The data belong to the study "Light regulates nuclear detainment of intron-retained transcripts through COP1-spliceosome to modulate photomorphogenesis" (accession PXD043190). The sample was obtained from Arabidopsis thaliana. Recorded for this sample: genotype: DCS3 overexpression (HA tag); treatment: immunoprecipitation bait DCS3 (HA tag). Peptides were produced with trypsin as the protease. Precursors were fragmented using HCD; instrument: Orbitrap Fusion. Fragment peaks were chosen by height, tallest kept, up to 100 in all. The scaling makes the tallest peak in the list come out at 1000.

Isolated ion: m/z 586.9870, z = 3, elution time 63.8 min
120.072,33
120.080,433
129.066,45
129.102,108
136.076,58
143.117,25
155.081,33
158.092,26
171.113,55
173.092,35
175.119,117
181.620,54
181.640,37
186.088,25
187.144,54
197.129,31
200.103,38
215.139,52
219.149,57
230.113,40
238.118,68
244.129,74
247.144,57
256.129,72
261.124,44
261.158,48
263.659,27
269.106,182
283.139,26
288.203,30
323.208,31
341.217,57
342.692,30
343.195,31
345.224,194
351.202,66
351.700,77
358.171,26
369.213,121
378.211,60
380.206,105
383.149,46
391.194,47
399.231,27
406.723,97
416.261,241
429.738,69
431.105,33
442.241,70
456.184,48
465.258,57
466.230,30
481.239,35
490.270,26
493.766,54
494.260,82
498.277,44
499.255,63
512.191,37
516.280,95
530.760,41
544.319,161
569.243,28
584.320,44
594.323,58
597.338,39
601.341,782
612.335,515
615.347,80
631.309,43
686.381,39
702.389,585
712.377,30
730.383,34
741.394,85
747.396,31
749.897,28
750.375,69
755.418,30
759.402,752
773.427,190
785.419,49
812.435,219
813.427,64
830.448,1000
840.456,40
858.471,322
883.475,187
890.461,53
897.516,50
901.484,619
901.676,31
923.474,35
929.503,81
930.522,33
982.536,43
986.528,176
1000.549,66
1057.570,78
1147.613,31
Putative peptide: KDPGTIFVAGATGQAGIR
How sure: 99%
Formula: C77H127N23O24
Mass error: -1.9 ppm
Cleavages seen: 14 of 17
Measured neutral mass: 1757.939 Da
Residues whose order the peaks leave open: K1-D2, P3-T5
Peak labels:
mz,ion
120.08,immonium F
129.07,int. AG
143.12,int. VA-CO
155.08,int. PG
158.09,y1-NH3
171.11,int. VA
173.09,int. AT
175.12,y1
186.09,int. GQ
187.14,int. TI-CO
197.13,int. TI-H2O
200.10,int. QA
215.14,int. TI
219.15,int. FV-CO
230.11,int. GAT
238.12,int. PGT-H2O
244.13,b2
247.14,int. FV
256.13,int. PGT
261.16,int. IF
288.20,y2
342.69,y7-H2O(2+)
345.22,y3
351.70,y7(2+)
358.17,int. ATGQ
369.21,int. PGTI
378.21,y8-H2O(2+)
380.21,b7(2+)
399.23,y4-NH3
406.72,y9-H2O(2+)
416.26,y4
429.74,b8(2+)
442.24,y10-H2O(2+)
465.26,b9(2+)
481.24,b5-H2O
493.77,b10(2+)
499.26,b5
516.28,int. PGTIF
544.32,y5
584.32,y6-NH3
594.32,b6-H2O
601.34,y6
612.34,b6
615.35,int. PGTIFV
702.39,y7
741.39,b7-H2O
749.90,y16-NH3(2+)
755.42,y8-H2O
759.40,b7
773.43,y8
812.44,y9-H2O
813.43,y9-NH3
830.45,y9
840.46,b8-H2O
858.47,b8
883.48,y10-H2O
901.48,y10
929.50,b9
982.54,y11-H2O
986.53,b10
1000.55,y11
1057.57,b11
1147.61,y12